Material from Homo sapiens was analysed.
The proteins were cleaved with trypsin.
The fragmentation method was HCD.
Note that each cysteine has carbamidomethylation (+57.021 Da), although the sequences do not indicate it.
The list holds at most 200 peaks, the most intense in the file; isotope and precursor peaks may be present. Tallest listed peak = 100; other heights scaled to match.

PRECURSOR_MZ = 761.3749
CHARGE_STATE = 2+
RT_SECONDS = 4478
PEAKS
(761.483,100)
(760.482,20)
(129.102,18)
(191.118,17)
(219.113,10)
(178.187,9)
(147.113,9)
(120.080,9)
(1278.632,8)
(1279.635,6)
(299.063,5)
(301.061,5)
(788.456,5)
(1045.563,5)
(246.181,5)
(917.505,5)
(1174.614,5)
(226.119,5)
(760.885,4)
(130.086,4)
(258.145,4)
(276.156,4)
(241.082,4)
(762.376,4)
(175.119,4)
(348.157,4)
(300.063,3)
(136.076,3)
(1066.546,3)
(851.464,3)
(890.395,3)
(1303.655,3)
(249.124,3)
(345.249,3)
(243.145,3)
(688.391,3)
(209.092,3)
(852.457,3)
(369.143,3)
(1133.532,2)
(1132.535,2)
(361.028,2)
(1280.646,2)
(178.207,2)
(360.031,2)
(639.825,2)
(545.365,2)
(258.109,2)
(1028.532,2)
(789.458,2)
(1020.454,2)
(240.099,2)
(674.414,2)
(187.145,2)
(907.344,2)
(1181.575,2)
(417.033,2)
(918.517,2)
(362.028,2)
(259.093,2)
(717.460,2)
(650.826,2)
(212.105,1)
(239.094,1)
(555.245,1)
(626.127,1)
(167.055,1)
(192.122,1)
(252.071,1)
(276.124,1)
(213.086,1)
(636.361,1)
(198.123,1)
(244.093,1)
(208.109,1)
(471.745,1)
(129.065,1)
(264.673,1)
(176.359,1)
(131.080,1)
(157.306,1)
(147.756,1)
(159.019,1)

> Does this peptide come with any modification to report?
Nope.

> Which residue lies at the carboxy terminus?
Lysine, symbol K.

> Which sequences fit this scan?
AFEEQENETVVVK
Probability: 0.99

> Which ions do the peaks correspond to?
- 129.102: y1-H2O
- 191.118: a2
- 219.113: b2
- 147.113: y1
- 120.080: imm. F
- 788.456: y7
- 1045.563: y9
- 246.181: y2
- 917.505: y8
- 1174.614: y10
- 130.086: y1-NH3
- 348.157: b3
- 1303.655: y11
- 345.249: y3
- 545.365: y5
- 1028.532: y9-NH3
- 789.458: y7 13C
- 674.414: y6
- 192.122: a2 13C